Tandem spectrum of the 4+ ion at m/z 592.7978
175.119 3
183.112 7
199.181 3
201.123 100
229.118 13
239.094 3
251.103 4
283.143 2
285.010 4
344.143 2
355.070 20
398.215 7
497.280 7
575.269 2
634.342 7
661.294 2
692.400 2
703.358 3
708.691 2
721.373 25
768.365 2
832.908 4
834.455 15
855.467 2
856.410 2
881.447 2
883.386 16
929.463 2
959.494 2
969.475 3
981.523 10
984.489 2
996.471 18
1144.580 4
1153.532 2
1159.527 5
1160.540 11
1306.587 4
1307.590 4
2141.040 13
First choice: DLDDERPGGVGIYFISHVGGHK 0.90
PTMs: none | Bond coverage: 9 of 21 | Protein: Actin patches distal protein 1 (SMACR_07914, A0A8S8ZQ13) | Protein positions: 273-294 | Organism: Sordaria macrospora
Marked peaks:
a2: 201.123
b2: 229.118
b3: 344.143
y4: 398.215
y5: 497.280
y6: 634.342
y7-18: 703.358
y7: 721.373
y8: 834.455
y9: 981.523
y10: 1144.580

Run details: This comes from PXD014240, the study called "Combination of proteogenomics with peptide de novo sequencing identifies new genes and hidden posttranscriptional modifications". Organism of origin: Sordaria macrospora. The sample: strain: R19027 (wild type); genotype: wild type; genome: PRJNA391581; material: mycelium; time: 7 days; medium: BMM liquid medium; method: trypsin digestion, pH 8. Digestion was done with trypsin.